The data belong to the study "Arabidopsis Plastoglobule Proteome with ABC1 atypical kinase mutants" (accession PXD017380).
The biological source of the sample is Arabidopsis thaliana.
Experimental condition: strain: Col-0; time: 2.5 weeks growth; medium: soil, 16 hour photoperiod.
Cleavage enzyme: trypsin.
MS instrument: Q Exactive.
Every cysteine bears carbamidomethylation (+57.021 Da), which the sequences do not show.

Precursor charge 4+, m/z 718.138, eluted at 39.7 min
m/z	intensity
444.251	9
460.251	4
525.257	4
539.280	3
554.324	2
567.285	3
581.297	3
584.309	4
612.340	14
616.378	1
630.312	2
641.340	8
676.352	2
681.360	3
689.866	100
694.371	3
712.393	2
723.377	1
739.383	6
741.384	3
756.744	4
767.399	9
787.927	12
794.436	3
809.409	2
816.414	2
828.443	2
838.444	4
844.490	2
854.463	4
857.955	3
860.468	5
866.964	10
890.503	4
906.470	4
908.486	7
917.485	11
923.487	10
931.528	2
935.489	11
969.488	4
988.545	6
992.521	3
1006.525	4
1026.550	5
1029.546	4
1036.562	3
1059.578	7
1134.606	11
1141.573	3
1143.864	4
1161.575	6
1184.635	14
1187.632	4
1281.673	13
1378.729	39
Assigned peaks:
- y(4), 444.251
- y(6) +PA, 612.340
- y(7) +E, 741.384
- y(8) +I, 854.463
- y(9) +D, 969.488
- y(11) +SK, 1184.635
- y(12) +P, 1281.673
- y(12)++, 641.340
- y(13) +P, 1378.729
- y(13)++, 689.866
- y(13)+++, 460.251
- y(15)++ +PV, 787.927
- y(16)++ +T, 838.444
- y(17)++ +G, 866.964
- y(18)++ +T, 917.485
- b(6), 584.309
- b(7) +P, 681.360
- b(8) +L, 794.436
- b(9) +E, 923.487
- b(10) +L, 1036.562
- y(7)-H2O, 723.377
- y(17)-H2O++, 857.955
- y(18)-H2O++, 908.486
- y(20)-H2O++, 1029.546
- y(22)-H2O++, 1134.606
- b(6)-NH3, 567.285
- b(9)-NH3, 906.470
- internal-PLELT, 554.324
Possible sequences:
1) GLANDLPLELTGTPVPPSKDIEPAPEAK (secure, 99%)
Modifications: none
Calculated mass: 2868.5121 Da
Share of listed intensity explained: 74%
Cleavages seen: 16 of 27
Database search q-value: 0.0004
Neutral mass: 2868.523 Da
Order not shown by the fragments: G1-L6, P14-V15, S18-K19, P23-A24, P25-K28
Further peaks fit a co-eluting peptide: FVQAGSEVSALLGR, charge 2, m/z 717.39; its peaks: y(6) 616.378, y(8) 844.490, y(9) 931.528, y(10) 988.545, y(11) 1059.578